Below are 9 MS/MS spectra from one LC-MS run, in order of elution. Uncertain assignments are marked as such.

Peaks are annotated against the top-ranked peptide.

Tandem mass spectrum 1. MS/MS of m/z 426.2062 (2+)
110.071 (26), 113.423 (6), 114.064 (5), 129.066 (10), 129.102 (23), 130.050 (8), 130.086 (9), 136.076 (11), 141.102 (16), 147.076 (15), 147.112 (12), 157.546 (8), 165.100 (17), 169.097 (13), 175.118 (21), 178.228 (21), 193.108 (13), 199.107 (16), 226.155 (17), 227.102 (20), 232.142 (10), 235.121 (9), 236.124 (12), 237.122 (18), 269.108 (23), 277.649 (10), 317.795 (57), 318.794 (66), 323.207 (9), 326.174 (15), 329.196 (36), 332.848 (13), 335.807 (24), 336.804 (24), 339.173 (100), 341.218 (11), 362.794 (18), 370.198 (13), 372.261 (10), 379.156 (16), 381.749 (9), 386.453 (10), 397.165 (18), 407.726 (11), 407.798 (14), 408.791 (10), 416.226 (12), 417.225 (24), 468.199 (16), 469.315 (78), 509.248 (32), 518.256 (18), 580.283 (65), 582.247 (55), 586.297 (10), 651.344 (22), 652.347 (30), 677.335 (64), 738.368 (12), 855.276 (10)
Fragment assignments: 136.076 -> Y immonium | 147.076 -> a2+ | 175.118 -> y1+ | 232.142 -> y2+ | 339.173 -> y6++ | 509.248 -> y4+ | 580.283 -> y5+ | 677.335 -> y6+
Peptide call: SSPANYGR
How sure: 85%
Other candidates: something unlisted (15%)

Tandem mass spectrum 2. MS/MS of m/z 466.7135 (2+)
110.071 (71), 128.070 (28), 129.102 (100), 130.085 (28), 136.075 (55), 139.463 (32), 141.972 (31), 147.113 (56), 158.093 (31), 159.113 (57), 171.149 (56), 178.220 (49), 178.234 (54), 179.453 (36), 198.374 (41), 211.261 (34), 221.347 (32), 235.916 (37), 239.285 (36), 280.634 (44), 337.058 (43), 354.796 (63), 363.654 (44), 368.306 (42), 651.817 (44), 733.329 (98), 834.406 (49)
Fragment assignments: none made
Peptide call: unidentified

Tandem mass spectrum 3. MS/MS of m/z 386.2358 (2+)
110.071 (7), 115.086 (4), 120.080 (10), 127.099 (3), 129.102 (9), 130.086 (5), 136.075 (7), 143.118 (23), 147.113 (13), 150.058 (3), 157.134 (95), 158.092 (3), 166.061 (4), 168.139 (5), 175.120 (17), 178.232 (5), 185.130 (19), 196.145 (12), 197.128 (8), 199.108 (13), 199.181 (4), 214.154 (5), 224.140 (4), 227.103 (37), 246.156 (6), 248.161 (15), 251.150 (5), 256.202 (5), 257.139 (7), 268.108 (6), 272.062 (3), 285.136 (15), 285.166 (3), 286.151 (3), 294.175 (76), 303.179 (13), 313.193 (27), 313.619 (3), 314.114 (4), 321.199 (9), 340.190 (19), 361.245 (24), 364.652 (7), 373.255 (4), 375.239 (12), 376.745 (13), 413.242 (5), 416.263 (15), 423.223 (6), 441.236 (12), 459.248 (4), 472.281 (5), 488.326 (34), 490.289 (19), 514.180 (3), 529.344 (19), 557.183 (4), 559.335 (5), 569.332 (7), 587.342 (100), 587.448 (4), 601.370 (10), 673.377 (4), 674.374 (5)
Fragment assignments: 129.102 -> y1-H2O+ | 130.086 -> y1-NH3+ | 147.113 -> y1+ | 157.134 -> a2+ | 185.130 -> b2+ | 199.108 -> int PE-CO | 227.103 -> int PE | 248.161 -> y2+ | 285.166 -> y5-H2O++ | 294.175 -> y5++ | 340.190 -> int LPE | 361.245 -> y3+ | 441.236 -> int PELT | 472.281 -> y4-H2O+ | 490.289 -> y4+ | 569.332 -> y5-H2O+ | 587.342 -> y5+
Peptide call: ALPELTK
How sure: 40%
Other candidates: AIPELTK (40%); something unlisted (20%)
Leucine and isoleucine cannot be told apart here.

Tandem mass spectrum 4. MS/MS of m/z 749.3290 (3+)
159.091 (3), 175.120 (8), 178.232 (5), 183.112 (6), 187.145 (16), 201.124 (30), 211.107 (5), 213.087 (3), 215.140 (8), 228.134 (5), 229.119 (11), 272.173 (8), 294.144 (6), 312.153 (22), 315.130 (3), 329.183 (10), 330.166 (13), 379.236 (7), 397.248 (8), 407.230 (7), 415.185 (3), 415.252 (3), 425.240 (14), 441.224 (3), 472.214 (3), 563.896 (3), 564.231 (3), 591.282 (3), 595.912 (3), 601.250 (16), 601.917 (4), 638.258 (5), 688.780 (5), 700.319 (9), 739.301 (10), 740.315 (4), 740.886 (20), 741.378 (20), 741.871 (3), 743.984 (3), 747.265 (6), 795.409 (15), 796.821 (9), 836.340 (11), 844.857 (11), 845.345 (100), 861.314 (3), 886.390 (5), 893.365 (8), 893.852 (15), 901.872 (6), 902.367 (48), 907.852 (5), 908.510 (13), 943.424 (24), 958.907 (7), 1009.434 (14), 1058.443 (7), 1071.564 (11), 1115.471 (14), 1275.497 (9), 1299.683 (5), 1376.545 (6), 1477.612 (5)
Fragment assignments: none made
Peptide call: no peptide assigned
A peptide near this m/z would explain some peaks: EVTINPDTTC(+57.02)GNGWVC(+57.02)EHR (3+, m/z 749.00): 175.120 -> y1+ | 229.119 -> b2+ | 330.166 -> b3+ | 441.224 -> y3+ | 601.250 -> y4+ | 700.319 -> y5+ | 943.424 -> y7+

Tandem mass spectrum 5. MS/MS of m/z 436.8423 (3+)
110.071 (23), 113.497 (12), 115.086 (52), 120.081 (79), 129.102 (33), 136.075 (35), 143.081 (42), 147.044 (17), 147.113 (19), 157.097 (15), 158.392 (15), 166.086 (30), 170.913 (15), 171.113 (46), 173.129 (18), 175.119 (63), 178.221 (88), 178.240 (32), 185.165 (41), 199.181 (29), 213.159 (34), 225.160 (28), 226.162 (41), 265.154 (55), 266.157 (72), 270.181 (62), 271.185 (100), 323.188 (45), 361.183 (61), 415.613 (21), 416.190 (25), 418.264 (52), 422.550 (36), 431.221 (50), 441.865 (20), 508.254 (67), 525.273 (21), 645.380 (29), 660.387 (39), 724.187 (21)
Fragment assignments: none made
Peptide call: none found

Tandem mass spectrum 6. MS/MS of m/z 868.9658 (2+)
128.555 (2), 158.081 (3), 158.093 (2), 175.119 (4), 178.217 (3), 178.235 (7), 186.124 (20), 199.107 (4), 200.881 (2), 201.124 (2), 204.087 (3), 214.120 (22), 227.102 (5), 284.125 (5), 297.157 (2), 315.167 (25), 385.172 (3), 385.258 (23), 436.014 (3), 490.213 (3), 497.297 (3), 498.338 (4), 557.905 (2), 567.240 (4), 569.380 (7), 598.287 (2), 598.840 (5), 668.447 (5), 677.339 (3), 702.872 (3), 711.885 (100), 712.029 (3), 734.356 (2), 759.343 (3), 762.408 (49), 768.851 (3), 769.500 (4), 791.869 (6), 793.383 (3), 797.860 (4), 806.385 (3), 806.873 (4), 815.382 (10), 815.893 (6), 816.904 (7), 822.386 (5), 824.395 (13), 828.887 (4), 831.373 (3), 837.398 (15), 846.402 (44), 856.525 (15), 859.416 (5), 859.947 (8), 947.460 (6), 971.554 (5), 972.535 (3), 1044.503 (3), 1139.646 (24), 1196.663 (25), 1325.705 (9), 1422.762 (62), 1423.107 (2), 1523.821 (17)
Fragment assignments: none made
Peptide call: no reliable match

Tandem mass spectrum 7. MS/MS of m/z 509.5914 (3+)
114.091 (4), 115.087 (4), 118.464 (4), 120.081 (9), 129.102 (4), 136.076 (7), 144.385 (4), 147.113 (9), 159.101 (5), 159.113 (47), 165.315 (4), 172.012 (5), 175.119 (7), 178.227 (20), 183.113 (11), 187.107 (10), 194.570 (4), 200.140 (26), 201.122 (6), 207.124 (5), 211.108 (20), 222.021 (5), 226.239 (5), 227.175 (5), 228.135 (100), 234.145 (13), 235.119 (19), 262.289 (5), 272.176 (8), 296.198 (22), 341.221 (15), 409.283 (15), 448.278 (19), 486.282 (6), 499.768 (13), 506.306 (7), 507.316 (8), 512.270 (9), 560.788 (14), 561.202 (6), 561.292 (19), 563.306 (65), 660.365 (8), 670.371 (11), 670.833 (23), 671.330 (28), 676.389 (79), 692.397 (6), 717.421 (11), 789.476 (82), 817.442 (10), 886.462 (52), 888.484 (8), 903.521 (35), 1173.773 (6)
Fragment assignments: 136.076 -> Y immonium | 159.113 -> a2+ | 175.119 -> y1+ | 187.107 -> b2+ | 512.270 -> y7++ | 560.788 -> y8++ | 561.292 -> y8++ 13C | 660.365 -> y4+ | 670.833 -> y10++ | 671.330 -> y10++ 13C | 886.462 -> y6+
Peptide call: SVGYPHPEWIWR
How sure: 90%
Other candidates: n/a
Another precursor seems to contribute: LNILDTLSK (2+, m/z 508.80): 147.113 -> y1+ | 228.135 -> b2+ | 234.145 -> y2+ | 341.221 -> b3+ | 448.278 -> y4+ | 563.306 -> y5+ | 676.389 -> y6+ | 789.476 -> y7+ | 903.521 -> y8+

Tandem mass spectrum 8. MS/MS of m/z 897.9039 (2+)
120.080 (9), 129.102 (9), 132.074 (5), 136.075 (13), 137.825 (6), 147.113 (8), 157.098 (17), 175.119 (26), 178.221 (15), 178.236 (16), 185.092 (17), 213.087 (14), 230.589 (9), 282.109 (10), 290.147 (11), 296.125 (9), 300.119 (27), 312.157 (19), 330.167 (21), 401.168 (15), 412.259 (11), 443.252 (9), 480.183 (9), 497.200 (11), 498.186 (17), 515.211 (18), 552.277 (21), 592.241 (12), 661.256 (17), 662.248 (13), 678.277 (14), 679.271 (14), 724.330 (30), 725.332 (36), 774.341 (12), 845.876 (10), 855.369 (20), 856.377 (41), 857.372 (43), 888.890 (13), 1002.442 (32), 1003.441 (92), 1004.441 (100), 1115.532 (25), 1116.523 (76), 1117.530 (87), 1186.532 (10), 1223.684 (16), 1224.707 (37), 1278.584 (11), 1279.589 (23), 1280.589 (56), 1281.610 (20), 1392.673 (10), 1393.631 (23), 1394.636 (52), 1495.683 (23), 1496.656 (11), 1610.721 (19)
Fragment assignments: none made
Peptide call: no peptide assigned

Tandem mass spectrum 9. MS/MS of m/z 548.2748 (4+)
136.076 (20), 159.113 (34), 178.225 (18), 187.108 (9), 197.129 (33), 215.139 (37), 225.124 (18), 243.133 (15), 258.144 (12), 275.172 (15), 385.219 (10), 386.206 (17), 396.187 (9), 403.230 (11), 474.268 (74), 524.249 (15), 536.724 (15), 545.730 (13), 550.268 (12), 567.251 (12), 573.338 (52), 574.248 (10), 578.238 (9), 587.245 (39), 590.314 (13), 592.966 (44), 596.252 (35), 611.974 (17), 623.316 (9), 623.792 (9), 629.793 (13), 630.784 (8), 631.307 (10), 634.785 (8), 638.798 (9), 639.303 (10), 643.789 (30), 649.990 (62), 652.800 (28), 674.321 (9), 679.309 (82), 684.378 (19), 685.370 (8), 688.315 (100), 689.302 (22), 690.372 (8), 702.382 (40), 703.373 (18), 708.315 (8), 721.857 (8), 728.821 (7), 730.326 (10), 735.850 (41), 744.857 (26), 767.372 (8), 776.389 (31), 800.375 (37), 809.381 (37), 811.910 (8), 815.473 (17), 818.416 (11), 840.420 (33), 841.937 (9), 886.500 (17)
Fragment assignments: none made
Peptide call: no confident match

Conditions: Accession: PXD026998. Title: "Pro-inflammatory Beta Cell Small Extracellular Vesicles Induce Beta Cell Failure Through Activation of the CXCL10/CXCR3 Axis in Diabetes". The material is from Mus musculus. Conditions of this sample: strain: MIN6; material: small extracellular vesicles from beta cells. The digest was prepared with trypsin. For these measurements the instrument was Orbitrap Fusion Lumos and fragmentation was done by HCD.